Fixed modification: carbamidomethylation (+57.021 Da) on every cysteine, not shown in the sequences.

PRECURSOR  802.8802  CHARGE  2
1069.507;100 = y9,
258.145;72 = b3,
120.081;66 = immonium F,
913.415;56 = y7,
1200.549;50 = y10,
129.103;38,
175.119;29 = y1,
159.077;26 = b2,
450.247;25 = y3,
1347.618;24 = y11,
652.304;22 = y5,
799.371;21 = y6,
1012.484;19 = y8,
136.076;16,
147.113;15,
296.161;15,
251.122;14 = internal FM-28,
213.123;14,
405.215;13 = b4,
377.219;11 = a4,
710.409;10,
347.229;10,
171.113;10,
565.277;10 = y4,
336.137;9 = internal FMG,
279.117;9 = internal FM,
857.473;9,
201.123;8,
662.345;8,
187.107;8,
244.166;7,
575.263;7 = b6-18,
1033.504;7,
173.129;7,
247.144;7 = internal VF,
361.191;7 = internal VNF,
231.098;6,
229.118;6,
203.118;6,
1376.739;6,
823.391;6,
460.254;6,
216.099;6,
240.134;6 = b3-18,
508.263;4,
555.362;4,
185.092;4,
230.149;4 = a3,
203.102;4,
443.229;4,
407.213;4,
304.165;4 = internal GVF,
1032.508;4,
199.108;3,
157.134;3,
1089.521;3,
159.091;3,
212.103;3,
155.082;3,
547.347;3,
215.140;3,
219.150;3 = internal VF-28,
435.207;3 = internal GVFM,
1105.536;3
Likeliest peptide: TGVFMGVNFSDFQR - 99%
Calculated mass: 1603.7453 Da; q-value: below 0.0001; From protein: Polyketide synthase type I (MXAN_4301, Q1D4E7); Residues: 143-156; Precursor neutral mass: 1603.746 Da

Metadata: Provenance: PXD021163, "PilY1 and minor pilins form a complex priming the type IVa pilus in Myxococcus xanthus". Sample origin: Myxococcus xanthus DK 1622. Recorded for this sample: strain: DK1622 derivative. Proteolysis was carried out with trypsin. Acquired on Q Exactive.